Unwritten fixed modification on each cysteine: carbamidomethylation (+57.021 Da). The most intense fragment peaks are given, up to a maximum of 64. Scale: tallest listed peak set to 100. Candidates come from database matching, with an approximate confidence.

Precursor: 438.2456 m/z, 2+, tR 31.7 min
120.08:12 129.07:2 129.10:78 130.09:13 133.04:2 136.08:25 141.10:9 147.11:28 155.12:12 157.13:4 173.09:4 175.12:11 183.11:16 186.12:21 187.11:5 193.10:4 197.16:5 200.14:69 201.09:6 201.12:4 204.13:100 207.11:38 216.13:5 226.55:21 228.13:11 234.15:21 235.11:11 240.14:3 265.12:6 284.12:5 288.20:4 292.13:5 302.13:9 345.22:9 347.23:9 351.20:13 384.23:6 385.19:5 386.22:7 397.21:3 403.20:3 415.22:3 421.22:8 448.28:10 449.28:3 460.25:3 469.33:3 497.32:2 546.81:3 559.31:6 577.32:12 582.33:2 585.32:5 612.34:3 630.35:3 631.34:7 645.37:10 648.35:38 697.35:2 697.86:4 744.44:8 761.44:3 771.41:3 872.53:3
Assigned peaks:
  129.10 y(1)-H2O+
  200.14 a(2)+
  648.35 y(6)+
  147.11 y(1)+
  234.15 y(2)+
  130.09 y(1)-NH3+
  577.32 y(5)+
  228.13 b(2)+
  448.28 y(4)+
  347.23 y(3)+
  302.13 int AET
  631.34 y(6)-NH3+
  559.31 y(5)-H2O+
  284.12 int AET-H2O
  216.13 y(2)-H2O+
  630.35 y(6)-H2O+
  415.22 int LAET
  761.44 y(7)+
Suggested sequence: NLAETLSK
ID confidence: high, 99%
Not ruled out: nothing close
Monoisotopic mass: 874.4760 Da
Explained intensity: 43%
Bond coverage: 7 of 7
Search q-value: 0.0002
Protein: Alpha-1,4 glucan phosphorylase (Ferpe_1806, H9UEB6)
Organism: Fervidobacterium pennivorans
Order not fixed by the main ion series: none

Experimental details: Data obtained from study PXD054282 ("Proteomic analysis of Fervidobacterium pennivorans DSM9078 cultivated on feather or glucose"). Sample origin: Fervidobacterium pennivorans DSM 9078. Recorded for this sample: strain: DSM 9078; genome: CP003260. Proteolysis was carried out with trypsin. Data were collected on Orbitrap Exploris 480.